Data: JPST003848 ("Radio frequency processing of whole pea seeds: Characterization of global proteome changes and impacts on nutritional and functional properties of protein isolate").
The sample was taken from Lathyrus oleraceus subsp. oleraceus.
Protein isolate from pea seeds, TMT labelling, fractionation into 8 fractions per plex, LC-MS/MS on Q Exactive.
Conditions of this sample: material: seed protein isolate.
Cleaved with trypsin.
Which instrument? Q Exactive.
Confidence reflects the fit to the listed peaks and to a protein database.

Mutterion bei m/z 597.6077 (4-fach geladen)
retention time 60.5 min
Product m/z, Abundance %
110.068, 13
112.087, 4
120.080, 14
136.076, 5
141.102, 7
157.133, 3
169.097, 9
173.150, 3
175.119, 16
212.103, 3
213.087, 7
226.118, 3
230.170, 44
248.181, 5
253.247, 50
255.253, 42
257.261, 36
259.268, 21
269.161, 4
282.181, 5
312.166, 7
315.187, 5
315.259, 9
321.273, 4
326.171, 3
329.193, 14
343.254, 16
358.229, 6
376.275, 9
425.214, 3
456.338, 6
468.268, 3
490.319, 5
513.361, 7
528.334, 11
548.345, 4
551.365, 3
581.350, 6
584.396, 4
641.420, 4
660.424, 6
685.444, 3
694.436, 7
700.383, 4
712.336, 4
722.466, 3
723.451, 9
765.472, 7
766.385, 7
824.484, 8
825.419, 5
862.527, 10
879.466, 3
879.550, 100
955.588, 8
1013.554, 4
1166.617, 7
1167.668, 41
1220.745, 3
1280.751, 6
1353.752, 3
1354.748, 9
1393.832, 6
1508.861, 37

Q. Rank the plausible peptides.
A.
  [TMT6plex]-IIGATNRPDIIDPALLRPGR (almost certain)

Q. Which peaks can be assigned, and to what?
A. 879.550 [y8], 230.170 [cleaved tag], 1167.668 [b9], 1508.861 [b12], 175.119 [y1], 343.254 [b1], 329.193 [y3], 862.527 [y8-NH3], 169.097 [int(PA)], 315.259 [a1], 955.588 [b7], 213.087 [int(PD)], 765.472 [y7-NH3], 513.361 [b3], 694.436 [y6-NH3], 312.166 [y3-NH3], 141.102 [int(PA-CO)], 1393.832 [b11], 1280.751 [b10], 456.338 [b2], 581.350 [y5-NH3], 282.181 [int(PAL)], 584.396 [b4], 112.087 [imm(R-NH3)], 551.365 [int(PALLR)], 326.171 [int(PDI)], 1220.745 [y11], 685.444 [b5], 468.268 [y4-NH3]

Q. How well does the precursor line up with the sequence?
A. Referenced to the computed m/z of 597.6076, the error is +0.2 ppm.

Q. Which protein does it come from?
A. AAA ATPase cdc48 (KIW84_031612, A0A9D4XVS1, Pisum sativum), residues 623 to 642 (other genes whose proteins hold it: 2).